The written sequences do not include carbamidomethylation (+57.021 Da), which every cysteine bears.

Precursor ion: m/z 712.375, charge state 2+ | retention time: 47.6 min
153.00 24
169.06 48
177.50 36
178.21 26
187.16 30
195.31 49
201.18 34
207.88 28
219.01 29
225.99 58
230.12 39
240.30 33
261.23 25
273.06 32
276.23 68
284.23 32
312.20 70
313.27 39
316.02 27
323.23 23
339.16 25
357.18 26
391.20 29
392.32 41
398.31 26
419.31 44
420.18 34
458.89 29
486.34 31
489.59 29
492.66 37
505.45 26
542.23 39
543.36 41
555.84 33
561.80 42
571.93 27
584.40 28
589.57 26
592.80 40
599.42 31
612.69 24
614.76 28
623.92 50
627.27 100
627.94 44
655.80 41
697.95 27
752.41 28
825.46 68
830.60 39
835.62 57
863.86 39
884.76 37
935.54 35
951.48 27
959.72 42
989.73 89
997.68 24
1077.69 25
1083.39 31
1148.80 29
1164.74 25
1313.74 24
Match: LGGIEEHVVVDEK
Match confidence: 99%
Modifications: none
Bond coverage: 6 of 12
Measured neutral mass: 1422.735 Da
Identified fragments:
153.00 24 b2-H2O
169.06 48 ?
177.50 36 ?
178.21 26 ?
187.16 30 ?
195.31 49 ?
201.18 34 ?
207.88 28 ?
219.01 29 ?
225.99 58 ?
230.12 39 ?
240.30 33 ?
261.23 25 ?
273.06 32 ?
276.23 68 y2
284.23 32 ?
312.20 70 ?
313.27 39 ?
316.02 27 ?
323.23 23 b4-H2O
339.16 25 ?
357.18 26 ?
391.20 29 y3
392.32 41 ?
398.31 26 ?
419.31 44 ?
420.18 34 ?
458.89 29 ?
486.34 31 ?
489.59 29 ?
492.66 37 ?
505.45 26 ?
542.23 39 y9++
543.36 41 ?
555.84 33 ?
561.80 42 ?
571.93 27 ?
584.40 28 ?
589.57 26 y5
592.80 40 ?
599.42 31 b6
612.69 24 ?
614.76 28 ?
623.92 50 ?
627.27 100 ?
627.94 44 ?
655.80 41 y12++
697.95 27 ?
752.41 28 ?
825.46 68 y7
830.60 39 ?
835.62 57 b8
863.86 39 ?
884.76 37 ?
935.54 35 ?
951.48 27 ?
959.72 42 ?
989.73 89 ?
997.68 24 ?
1077.69 25 ?
1083.39 31 y9
1148.80 29 b11
1164.74 25 ?
1313.74 24 ?

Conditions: The digest was prepared with trypsin. Note that fragmentation was by HCD. MS2 resolution: low (0.5 m/z tolerance).